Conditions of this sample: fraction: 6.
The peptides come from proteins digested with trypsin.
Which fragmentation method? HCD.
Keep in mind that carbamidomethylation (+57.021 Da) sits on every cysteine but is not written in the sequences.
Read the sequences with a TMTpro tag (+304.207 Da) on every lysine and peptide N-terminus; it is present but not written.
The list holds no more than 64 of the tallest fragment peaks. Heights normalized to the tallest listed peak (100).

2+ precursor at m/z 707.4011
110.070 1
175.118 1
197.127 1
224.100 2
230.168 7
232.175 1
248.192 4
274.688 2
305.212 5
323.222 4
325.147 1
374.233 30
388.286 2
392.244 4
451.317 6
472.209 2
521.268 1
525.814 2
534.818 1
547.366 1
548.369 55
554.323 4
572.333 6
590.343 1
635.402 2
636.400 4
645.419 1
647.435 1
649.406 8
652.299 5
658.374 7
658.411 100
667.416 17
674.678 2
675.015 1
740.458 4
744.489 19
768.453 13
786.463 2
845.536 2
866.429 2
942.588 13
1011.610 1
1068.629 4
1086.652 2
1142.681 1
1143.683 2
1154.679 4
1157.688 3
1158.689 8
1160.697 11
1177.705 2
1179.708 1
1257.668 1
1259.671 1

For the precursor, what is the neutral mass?
The calculation (m/z − 1.00728) × 2 returns 1412.788 Da.

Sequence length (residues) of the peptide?
7 residues long.

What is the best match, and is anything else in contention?
S[+79.9663]PTPVPK
Conf.: 0.99
Runners-up: n/a

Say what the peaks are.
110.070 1 ?
175.118 1 ?
197.127 1 int PV
224.100 2 ?
230.168 7 ?
232.175 1 ?
248.192 4 ?
274.688 2 ?
305.212 5 cleaved tag
323.222 4 ?
325.147 1 ?
374.233 30 ?
388.286 2 ?
392.244 4 ?
451.317 6 y1
472.209 2 b1
521.268 1 ?
525.814 2 ?
534.818 1 ?
547.366 1 ?
548.369 55 y2
554.323 4 ?
572.333 6 b3-H3PO4
590.343 1 ?
635.402 2 ?
636.400 4 ?
645.419 1 ?
647.435 1 y3
649.406 8 ?
652.299 5 b3-H2O
658.374 7 ?
658.411 100 parent-H3PO4(2+)
667.416 17 ?
674.678 2 ?
675.015 1 ?
740.458 4 ?
744.489 19 y4
768.453 13 b5-H3PO4
786.463 2 ?
845.536 2 y5
866.429 2 b5
942.588 13 y6
1011.610 1 ?
1068.629 4 ?
1086.652 2 ?
1142.681 1 ?
1143.683 2 ?
1154.679 4 ?
1157.688 3 ?
1158.689 8 ?
1160.697 11 ?
1177.705 2 ?
1179.708 1 ?
1257.668 1 ?
1259.671 1 ?

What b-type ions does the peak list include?
b1 and b5.

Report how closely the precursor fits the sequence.
The mass error is -3.5 ppm, as the calculated m/z is 707.4036.

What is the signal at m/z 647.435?
Ion: y3. m/z: 647.435. Corresponds to the last 3 residues (VPK), charge 1+.